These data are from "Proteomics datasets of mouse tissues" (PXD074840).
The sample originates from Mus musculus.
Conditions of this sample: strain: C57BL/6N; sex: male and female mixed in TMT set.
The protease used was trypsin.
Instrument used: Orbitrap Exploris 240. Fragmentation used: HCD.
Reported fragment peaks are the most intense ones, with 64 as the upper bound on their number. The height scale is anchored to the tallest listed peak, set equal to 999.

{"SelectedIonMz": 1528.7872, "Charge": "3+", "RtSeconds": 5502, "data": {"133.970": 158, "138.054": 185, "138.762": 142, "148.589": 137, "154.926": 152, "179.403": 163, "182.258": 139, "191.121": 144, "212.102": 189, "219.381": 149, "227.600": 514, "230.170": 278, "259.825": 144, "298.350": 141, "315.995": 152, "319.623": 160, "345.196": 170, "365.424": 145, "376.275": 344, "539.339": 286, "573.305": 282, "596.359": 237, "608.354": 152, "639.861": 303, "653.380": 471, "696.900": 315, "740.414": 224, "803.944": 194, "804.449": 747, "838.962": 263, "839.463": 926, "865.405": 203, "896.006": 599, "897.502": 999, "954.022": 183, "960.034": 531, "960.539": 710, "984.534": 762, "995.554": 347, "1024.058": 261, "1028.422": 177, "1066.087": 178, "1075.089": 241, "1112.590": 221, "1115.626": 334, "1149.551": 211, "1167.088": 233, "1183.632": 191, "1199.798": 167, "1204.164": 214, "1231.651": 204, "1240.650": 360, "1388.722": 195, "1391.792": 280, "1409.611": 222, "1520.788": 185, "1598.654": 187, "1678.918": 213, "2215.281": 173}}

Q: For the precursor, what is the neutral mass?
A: 4583.340 Da, i.e. (m/z − 1.00728) × 3.

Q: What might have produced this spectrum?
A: (tmt)-DLDK(tmt)ANYLSQALQAGTVWINC(cam)YDVFGAQSPFGGYK(tmt) (99%)

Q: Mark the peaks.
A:
230.17 → intact tag
345.20 → b1
376.28 → y1
539.34 → y2
573.31 → b3
596.36 → y3
639.86 → b7++
653.38 → y4
803.94 → b10++
839.46 → b11++
896.01 → b12++
897.50 → y6
960.03 → b13++
960.54 → b13++ isotope
984.53 → y7
995.55 → b14++
1024.06 → b15++
1112.59 → y8
1183.63 → y9
1240.65 → y10
1391.79 → b8

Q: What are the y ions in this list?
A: y1, y2, y3, y4, y6, y7, y8, y9 and y10.

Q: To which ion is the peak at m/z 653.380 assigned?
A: At m/z 653.380: y4, corresponding to the last 4 residues (GGYK), charge 1+.